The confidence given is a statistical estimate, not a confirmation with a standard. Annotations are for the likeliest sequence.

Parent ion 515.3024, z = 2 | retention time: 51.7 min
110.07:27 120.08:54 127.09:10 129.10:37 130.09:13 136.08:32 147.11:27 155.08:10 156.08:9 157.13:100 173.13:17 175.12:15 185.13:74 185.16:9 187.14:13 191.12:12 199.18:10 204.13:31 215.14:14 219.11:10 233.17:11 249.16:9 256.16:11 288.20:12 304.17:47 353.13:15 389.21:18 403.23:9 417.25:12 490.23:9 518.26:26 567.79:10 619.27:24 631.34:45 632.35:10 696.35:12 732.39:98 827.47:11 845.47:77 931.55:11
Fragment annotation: y1 (147.11) | y5 (518.26) | y6 (631.34) | y7 (732.39) | y8 (845.47) | b2 (185.13) | y1-H2O (129.10) | y1-NH3 (130.09) | y8-H2O (827.47) | a2 (157.13) | internal LT-CO (187.14) | internal LT (215.14)
Interpretation: ALLTLEGGQK (confidence 99%)
Calculated monoisotopic mass: 1028.5866 Da
Precursor mass error: +3.5 ppm
Bonds covered: 5 of 9
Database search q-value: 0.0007
Protein's organism: Rattus norvegicus
Residues the ladder does not order: A1-L2, E6-Q9

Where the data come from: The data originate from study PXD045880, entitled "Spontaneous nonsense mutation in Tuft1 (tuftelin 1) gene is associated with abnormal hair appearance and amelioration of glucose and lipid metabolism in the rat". Sample: Rattus norvegicus. The study asks how a spontaneous nonsense mutation in the Tuft1 gene, found in the BXH6 recombinant inbred rat strain, affects glucose and lipid metabolism. Liver proteomes of four wild-type and four Tuft1 mutant BXH6 rats were compared by label-free DDA proteomics. Recorded for this sample: strain: BXH6 recombinant inbred; material: liver; genotype: Tuft1 nonsense mutant. The protease used was trypsin. The peptide ions were fragmented by HCD; the mass spectrometer was Orbitrap Exploris 480.